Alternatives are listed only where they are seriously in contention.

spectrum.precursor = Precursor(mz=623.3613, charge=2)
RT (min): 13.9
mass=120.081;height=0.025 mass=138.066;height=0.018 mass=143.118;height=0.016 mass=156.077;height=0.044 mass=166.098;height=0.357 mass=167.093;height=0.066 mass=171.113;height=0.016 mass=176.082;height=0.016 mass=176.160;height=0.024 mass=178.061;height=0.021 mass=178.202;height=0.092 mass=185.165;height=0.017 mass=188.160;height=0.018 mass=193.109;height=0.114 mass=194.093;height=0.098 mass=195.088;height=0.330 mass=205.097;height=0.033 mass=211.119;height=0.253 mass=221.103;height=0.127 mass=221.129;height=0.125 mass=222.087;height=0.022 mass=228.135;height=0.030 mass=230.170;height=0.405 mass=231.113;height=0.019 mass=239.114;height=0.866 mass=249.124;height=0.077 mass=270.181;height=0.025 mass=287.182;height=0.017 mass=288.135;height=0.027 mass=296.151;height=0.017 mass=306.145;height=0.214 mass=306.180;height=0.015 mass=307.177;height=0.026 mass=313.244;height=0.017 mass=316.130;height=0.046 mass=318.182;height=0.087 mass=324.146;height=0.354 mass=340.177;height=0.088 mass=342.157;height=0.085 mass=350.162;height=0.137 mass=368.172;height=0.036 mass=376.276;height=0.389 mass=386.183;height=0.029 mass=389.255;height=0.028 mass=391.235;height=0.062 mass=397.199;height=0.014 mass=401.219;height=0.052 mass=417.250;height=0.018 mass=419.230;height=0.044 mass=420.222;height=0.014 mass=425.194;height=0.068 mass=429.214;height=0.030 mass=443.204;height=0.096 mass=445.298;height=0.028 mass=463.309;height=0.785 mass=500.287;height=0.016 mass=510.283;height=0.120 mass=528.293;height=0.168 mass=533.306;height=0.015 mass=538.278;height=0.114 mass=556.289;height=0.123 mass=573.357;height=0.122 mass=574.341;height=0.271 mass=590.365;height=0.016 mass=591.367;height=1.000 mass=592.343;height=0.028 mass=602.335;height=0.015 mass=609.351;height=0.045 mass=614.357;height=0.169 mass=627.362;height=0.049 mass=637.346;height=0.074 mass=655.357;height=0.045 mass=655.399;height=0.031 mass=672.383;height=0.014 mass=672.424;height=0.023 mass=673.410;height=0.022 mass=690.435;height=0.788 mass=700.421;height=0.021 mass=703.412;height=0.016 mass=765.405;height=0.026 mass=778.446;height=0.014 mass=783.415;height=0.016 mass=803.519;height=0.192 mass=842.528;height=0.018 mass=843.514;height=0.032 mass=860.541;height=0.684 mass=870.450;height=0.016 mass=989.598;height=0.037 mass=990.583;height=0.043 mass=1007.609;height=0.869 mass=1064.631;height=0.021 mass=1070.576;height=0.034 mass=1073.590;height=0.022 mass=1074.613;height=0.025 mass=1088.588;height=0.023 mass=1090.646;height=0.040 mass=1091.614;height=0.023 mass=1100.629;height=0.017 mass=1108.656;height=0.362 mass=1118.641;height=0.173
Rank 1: HTFGLVQSK[TMT6plex] - 0.99
Molecular formula: C54[13C]4H93N14[15N]O15; Calculated monoisotopic mass: 1244.7080 Da; Matched intensity: 76%; Species: Mus musculus; Observed mass: 1244.708 Da; Order not shown by the fragments: none
Peak assignments: y_1 +K[TMT6plex] 376.276 | y_2 +S 463.309 | y_3 +Q 591.367 | y_4 +V 690.435 | y_5 +L 803.519 | y_6 +G 860.541 | y_7 +F 1007.609 | y_8 +T 1108.656 | b_2 +HT 239.114 | b_3 +F 386.183 | b_4 +G 443.204 | b_5 +L 556.289 | b_6 +V 655.357 | b_7 +Q 783.415 | b_8 +S 870.450 | y_2-H2O 445.298 | y_3-H2O 573.357 | y_3-NH3 574.341 | y_4-H2O 672.424 | y_4-NH3 673.410 | y_6-H2O 842.528 | y_6-NH3 843.514 | y_7-H2O 989.598 | y_7-NH3 990.583 | y_8-H2O 1090.646 | b_2-H2O 221.103 | b_3-H2O 368.172 | b_4-H2O 425.194 | b_5-H2O 538.278 | b_6-H2O 637.346 | b_7-H2O 765.405 | a_2 211.119 | a_5 528.293 | a_6 627.362 | precursor-H2O++ 614.357 | int. GL-CO 143.118 | int. GL 171.113 | int. FG 205.097 | int. TF-CO 221.129 | int. VQ 228.135 | int. TF-H2O 231.113 | int. TF 249.124 | int. GLV 270.181 | int. TFG-H2O 288.135 | int. TFG 306.145 | int. FGL 318.182 | int. FGLV 417.250 | int. TFGL 419.230 | Imm-F 120.081 | whole tag 230.170

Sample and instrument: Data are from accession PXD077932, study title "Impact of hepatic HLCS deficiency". The sample was taken from Mus musculus. Sample details: run type: fraction series; material: liver; genotype: Hlcs floxed; time: 24 h fasted; tmt mix: eGFP-injected control and iCre-injected Hlcs liver knockout; fraction: 1. Enzyme used for proteolysis: trypsin. Fragmentation: HCD; instrument: Orbitrap Fusion Lumos.